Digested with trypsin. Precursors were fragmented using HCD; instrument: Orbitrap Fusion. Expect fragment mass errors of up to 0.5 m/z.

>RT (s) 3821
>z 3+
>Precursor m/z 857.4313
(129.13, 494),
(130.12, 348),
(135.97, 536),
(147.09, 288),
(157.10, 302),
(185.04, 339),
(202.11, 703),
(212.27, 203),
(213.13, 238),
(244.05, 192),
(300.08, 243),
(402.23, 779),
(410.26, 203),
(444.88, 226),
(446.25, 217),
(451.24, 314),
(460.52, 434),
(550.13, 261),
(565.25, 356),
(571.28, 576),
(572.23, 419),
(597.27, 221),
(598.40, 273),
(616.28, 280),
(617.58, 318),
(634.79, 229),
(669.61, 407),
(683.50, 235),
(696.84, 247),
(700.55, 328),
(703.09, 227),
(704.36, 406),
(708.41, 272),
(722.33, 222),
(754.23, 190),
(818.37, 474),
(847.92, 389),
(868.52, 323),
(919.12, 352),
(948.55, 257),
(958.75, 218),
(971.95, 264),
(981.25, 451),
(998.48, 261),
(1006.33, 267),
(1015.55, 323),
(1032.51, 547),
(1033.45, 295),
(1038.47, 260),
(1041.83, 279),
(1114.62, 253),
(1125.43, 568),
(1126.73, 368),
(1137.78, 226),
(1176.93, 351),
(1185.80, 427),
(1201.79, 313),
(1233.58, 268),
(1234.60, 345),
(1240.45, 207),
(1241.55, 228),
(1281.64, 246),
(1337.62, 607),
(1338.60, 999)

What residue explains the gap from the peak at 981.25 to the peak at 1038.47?
Observed 57.22, residue mass 57.02, matched to glycine (G).

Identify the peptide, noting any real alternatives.
SNPGTVIHVTNLPDSGYSDQDILK (firm, 99%)

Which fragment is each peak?
147.09 [y1], 616.28 [y5], 818.37 [y7], 981.25 [y8], 1038.47 [y9], 1125.43 [y10], 1240.45 [y11], 1337.62 [y12], 669.61 [y12++], 634.79 [y17+++], 202.11 [b2], 1006.33 [b10], 1233.58 [b12], 617.58 [b12++], 1041.83 [b20++], 129.13 [y1-H2O], 598.40 [y5-H2O], 135.97 [Imm-Y]

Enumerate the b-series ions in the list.
b2, b10, b12 and b20.

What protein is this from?
Zinc finger protein 638 isoform X1 (znf638.S, A0A8J1M0N6), residues 869 to 892 (not unique: other genes encoding it, 1).

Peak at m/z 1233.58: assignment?
At m/z 1233.58: b12, corresponding to the first 12 residues (SNPGTVIHVTNL), charge 1+.

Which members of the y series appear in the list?
y1, y5, y7, y8, y9, y10, y11, y12 and y17.